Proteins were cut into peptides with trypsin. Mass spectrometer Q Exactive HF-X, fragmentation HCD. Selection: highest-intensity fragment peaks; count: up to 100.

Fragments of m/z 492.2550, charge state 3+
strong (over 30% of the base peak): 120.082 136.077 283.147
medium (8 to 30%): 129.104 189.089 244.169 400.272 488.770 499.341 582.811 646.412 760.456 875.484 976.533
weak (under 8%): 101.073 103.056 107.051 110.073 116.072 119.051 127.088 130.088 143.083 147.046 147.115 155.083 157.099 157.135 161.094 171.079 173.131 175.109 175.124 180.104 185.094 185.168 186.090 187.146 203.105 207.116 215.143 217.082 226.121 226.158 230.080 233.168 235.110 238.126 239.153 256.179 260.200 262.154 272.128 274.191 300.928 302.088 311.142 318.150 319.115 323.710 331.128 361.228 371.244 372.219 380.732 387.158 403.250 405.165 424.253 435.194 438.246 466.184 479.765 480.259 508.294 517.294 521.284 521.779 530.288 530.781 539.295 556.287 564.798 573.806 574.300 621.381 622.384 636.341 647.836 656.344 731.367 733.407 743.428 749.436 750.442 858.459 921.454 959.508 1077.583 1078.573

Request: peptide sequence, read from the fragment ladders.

From precursor m/z 492.2550 and charge 3+, the neutral mass comes to 1473.743 Da.

Here is the y series, read from the C-terminus and starting from water plus a proton (19.018):
y1 147.115: +128.097 = K
y2 244.169: +97.054 = P
y3 400.272: +156.103 = R
y4 499.341: +99.069 = V
y5 646.412: +147.071 = F
y6 760.456: +114.044 = N
y7 875.484: +115.028 = D
y8 976.533: +101.049 = T
y9 1077.583: +101.050 = T
Step from the last y ion to MH+: 397.17 = a stretch of undetermined residues

Reading, N- to C-terminus: <397.17>TTDNFVRPK (unresolved stretches are given as masses).

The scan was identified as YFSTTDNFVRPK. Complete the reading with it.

The gap of 397.17 is YFS, calculated 397.164.
Total: 1473.725 Da calculated, 1473.743 Da from the precursor.

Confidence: 99%
Assigned peaks:
ion	m/z
y1 +K	147.115
y2 +P	244.169
y3 +R	400.272
y4 +V	499.341
y5 +F	646.412
y5++	323.710
y6 +N	760.456
y6++	380.732
y7 +D	875.484
y7++	438.246
y8 +T	976.533
y8++	488.770
y9 +T	1077.583
y9++	539.295
y10++ +S	582.811
y11++ +F	656.344
b2 +YF	311.142
y1-H2O	129.104
y1-NH3	130.088
y2-H2O	226.158
y6-NH3	743.428
y6-NH3++	372.219
y7-NH3	858.459
y8-NH3	959.508
y8-H2O++	479.765
y8-NH3++	480.259
y9-H2O++	530.288
y9-NH3++	530.781
y10-H2O++	573.806
y10-NH3++	574.300
y11-NH3++	647.836
a2	283.147
int(ST-CO)	161.094
int(ST-H2O)	171.079
int(TT-CO)	175.109
int(TT-H2O)	185.094
int(ST)	189.089
int(TT)	203.105
int(FS-CO)	207.116
int(DN)	230.080
int(FS)	235.110
int(VR)	256.179
int(TDN)	331.128
int(FVR)	403.250
int(STTD)	405.165
int(NFVR)	517.294
immonium F	120.082
immonium Y	136.077